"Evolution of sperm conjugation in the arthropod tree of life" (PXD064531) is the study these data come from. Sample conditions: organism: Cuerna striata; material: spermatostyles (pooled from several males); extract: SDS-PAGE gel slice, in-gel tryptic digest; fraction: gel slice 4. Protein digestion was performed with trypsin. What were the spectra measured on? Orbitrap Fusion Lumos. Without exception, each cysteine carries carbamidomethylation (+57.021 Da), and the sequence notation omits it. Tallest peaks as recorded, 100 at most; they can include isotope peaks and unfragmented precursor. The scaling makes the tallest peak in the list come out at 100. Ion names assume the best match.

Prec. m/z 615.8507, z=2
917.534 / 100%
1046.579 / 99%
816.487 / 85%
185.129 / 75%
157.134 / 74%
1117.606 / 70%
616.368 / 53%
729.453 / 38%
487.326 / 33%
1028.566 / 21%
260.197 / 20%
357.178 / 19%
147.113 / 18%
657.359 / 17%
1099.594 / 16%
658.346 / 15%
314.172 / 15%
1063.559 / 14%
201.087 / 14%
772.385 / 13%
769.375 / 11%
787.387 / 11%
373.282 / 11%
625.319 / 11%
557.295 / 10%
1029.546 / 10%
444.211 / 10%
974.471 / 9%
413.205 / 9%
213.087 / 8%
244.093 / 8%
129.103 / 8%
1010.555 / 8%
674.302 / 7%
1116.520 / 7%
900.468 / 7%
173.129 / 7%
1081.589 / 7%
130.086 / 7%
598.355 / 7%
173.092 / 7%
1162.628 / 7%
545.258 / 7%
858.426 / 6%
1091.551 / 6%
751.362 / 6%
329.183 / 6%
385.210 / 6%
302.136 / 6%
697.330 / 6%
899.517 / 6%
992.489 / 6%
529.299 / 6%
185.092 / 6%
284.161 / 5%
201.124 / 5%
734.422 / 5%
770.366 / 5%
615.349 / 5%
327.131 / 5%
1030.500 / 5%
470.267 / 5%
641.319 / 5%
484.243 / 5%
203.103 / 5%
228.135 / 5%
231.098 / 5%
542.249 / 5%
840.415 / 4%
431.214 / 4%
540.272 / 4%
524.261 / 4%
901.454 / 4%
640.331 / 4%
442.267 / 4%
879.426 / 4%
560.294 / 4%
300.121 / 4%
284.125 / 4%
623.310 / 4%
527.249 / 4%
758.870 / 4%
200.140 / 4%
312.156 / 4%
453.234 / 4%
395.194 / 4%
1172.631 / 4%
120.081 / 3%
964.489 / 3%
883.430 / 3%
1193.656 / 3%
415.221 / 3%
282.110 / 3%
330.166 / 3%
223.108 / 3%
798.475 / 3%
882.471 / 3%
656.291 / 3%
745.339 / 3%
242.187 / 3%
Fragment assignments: 129.10 y1-H2O; 130.09 y1-NH3; 147.11 y1; 157.13 a2; 173.09 internal AE-CO; 173.13 internal SL-CO; 185.13 b2; 200.14 internal NI-CO; 201.09 internal AE; 201.12 internal SL; 203.10 internal ET-CO; 213.09 internal ET-H2O; 228.14 internal NI; 231.10 internal ET; 242.19 y2-H2O; 244.09 internal EN; 260.20 y2; 284.13 internal AET-H2O; 302.14 internal AET; 312.16 internal SLE-H2O; 314.17 b3; 330.17 internal SLE; 357.18 internal LEN; 373.28 y3; 415.22 b4; 431.21 internal ETSL; 444.21 internal SLEN; 484.24 b5-H2O; 487.33 y4; 598.36 y5-H2O; 729.45 y6; 798.48 y7-H2O; 816.49 y7; 840.42 b8-H2O; 858.43 b8; 899.52 y8-H2O; 917.53 y8; 1028.57 y9-H2O; 1029.55 y9-NH3; 1046.58 y9; 1099.59 y10-H2O; 1117.61 y10
Interpretation: LAETSLENILK (99%)
Mods: none | Elemental formula: C54H95N13O19 | Mass error: +0.1 ppm | Share of listed intensity explained: 68% | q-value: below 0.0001 | Observed mass: 1229.687 Da | Residues whose order the peaks leave open: L6-E7